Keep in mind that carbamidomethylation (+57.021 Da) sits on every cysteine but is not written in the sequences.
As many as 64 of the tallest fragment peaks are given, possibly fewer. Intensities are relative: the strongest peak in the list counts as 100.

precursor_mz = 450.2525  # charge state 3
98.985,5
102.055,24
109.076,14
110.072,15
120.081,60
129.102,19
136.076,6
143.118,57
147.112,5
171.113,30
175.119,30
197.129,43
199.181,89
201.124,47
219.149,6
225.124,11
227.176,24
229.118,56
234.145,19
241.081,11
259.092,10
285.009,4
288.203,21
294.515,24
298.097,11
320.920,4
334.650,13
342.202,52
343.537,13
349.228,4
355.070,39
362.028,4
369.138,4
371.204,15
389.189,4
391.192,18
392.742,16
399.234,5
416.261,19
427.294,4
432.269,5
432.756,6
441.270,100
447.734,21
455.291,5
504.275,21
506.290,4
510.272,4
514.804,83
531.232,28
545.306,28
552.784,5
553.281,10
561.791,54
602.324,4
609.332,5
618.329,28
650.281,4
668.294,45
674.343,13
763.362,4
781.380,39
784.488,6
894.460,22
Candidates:
#1 IIDLLLHCHSK	confident, 99%
PTMs: only the fixed ones | Formula: C60H101N17O16S | Precursor mass error: +1.8 ppm | Share of listed intensity explained: 40% | Bonds covered: 10 of 10 | Protein match: Ubiquitin carboxyl-terminal hydrolase 9X (USP9X, Q93008) | Taxon: Homo sapiens | Order taken from the database: none
Annotated peaks: 147.11: y1, 234.15: y2, 371.20: y3, 531.23: y4, 668.29: y5, 334.65: y5^2, 781.38: y6, 391.19: y6^2, 894.46: y7, 447.73: y7^2, 504.28: y8^2, 561.79: y9^2, 618.33: y10^2, 227.18: b2, 342.20: b3, 455.29: b4, 129.10: y1-18, 650.28: y5-18, 763.36: y6-18, 552.78: y9-18^2, 553.28: y9-17^2, 609.33: y10-18^2, 199.18: a2, 427.29: a4, 110.07: immonium H

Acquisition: The specimen is from Homo sapiens. Recorded for this sample: run type: fraction series; strain: MHCC97H; material: cells; health: hepatocellular carcinoma; method: Q Exactive, data-dependent LC-MS/MS; fraction: fraction 19. These are HCD spectra.